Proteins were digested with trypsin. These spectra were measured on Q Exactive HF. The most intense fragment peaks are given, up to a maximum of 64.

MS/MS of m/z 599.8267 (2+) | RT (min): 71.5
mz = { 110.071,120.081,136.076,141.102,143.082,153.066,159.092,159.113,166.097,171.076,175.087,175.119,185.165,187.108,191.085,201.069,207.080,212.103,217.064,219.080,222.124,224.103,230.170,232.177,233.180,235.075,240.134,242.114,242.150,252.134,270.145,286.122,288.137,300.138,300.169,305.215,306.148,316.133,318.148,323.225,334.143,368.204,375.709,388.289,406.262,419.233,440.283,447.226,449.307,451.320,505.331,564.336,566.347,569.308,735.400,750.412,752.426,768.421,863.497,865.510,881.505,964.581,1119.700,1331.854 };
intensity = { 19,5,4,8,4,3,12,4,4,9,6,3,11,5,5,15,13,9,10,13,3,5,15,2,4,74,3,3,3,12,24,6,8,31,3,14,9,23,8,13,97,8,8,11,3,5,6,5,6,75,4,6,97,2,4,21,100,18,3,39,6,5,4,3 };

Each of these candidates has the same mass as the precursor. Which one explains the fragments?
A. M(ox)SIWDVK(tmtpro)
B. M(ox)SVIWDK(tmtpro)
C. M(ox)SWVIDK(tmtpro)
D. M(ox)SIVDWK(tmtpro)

Choice B (M(ox)SVIWDK(tmtpro)).

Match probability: 99%
Peak assignments: y1 +K(tmtpro) = 451.32, y2 +D = 566.35, y3 +W = 752.43, y4 +I = 865.51, y5 +V = 964.58, b2 +M(ox)S = 235.08, b3 +V = 334.14, b4 +I = 447.23, y3-17 = 735.40, b2-64 = 171.08, b2-18 = 217.06, b3-64 = 270.15, b3-18 = 316.13, b5-64 = 569.31, a2 = 207.08, a3 = 306.15, a4 = 419.23, internal-SV-28 = 159.11, internal-SV = 187.11, internal-IW = 300.17, imm W = 159.09, whole tag = 305.22